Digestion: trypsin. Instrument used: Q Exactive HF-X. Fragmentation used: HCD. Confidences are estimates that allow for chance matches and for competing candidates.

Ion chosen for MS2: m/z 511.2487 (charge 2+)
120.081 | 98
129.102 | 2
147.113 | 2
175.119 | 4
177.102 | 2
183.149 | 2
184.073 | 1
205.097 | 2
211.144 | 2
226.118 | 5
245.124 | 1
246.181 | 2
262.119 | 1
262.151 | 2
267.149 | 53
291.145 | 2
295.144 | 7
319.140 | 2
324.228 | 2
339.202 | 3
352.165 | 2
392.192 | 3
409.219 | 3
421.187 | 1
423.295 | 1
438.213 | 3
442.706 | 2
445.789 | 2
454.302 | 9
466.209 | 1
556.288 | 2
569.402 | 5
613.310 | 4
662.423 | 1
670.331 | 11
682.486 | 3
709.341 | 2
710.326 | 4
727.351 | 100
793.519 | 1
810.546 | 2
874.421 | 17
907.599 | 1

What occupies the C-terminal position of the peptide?
Arginine (R).

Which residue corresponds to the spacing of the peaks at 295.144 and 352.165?
The two peaks differ by 57.021; this matches glycine (G), residue mass 57.021.

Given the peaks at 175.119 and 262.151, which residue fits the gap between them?
Peak-to-peak difference 87.032; matches serine (S), residue mass 87.032.

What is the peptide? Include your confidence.
#1 FFGGGFFSR, very high

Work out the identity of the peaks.
120.081	imm(F)
175.119	y1
177.102	int. FG-CO
205.097	int. FG
245.124	y2-NH3
262.119	int. FGG
262.151	y2
267.149	a2
295.144	b2
319.140	int. FGGG
352.165	b3
392.192	y3-NH3
409.219	y3
438.213	a5
466.209	b5
556.288	y4
613.310	y5
670.331	y6
709.341	y7-H2O
710.326	y7-NH3
727.351	y7
874.421	y8
Likely co-fragmented peptide: LPQIPLIVK (2+, m/z 510.84): y1 147.113, b2 211.144, y2 246.181, b3 339.202, y5 569.402, b6 662.423, y6 682.486, y7 810.546, y8 907.599